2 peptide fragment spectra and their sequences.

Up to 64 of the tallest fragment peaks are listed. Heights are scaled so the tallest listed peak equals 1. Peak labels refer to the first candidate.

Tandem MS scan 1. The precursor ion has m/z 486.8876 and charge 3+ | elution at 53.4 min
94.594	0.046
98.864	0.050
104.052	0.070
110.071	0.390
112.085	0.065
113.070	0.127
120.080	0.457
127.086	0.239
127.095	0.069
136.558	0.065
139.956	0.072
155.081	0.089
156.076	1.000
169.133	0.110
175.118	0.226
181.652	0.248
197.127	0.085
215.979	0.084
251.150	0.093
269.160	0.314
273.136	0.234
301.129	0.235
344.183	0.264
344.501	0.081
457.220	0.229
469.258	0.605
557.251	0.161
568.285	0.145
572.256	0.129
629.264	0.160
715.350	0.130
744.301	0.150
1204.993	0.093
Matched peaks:
* 156.076 = y1 +H
* 269.160 = y2 +L
* 457.220 = y4 +GM
* 629.264 = y6 +GD
* 744.301 = y7 +D
* 155.081 = b2 +GP
* 568.285 = b5 +YHL
* 715.350 = b6 +F
* 251.150 = y2-H2O
* 127.086 = a2
* 273.136 = YH-CO internal
* 301.129 = YH internal
* 104.052 = immonium M
* 110.071 = immonium H
* 120.080 = immonium F
Peptide matches:
#1 GPYHLFDGDGMLH (prob. 0.99)
Mass error: +0.8 ppm | Bonds covered: 7 of 12 | Residues whose order the peaks leave open: G1-P2, Y3-L5, G8-D9, G10-M11

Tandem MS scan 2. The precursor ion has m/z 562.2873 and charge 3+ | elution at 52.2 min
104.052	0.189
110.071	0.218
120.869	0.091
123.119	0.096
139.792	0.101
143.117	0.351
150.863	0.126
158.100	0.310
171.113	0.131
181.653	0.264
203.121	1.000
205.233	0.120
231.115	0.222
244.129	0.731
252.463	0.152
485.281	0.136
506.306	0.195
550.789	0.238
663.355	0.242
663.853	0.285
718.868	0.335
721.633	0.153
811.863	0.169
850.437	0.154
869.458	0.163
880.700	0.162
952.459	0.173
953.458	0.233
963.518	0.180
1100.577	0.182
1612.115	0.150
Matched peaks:
* 244.129 = y2 +PQ
* 850.437 = y7
* 963.518 = y8 +L
* 1100.577 = y9 +H
* 550.789 = y9²⁺
* 663.355 = y11²⁺ +PQ
* 231.115 = b2 +MV
* 718.868 = y12-H2O²⁺
* 203.121 = a2
* 104.052 = immonium M
* 110.071 = immonium H
* 663.853 = y11²⁺ isotope
Peptide matches:
#1 MVEPQHLDQLLHPQ (prob. 0.90)
Mass error: -0.1 ppm | Bonds covered: 6 of 13 | Residues whose order the peaks leave open: M1-V2, P4-Q5, D8-H12, P13-Q14

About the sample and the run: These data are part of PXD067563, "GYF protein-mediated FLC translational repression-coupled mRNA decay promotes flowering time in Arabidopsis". Sampled organism(s): Arabidopsis thaliana. The peptides come from proteins digested with trypsin. MS instrument: Orbitrap Eclipse | fragmentation: HCD.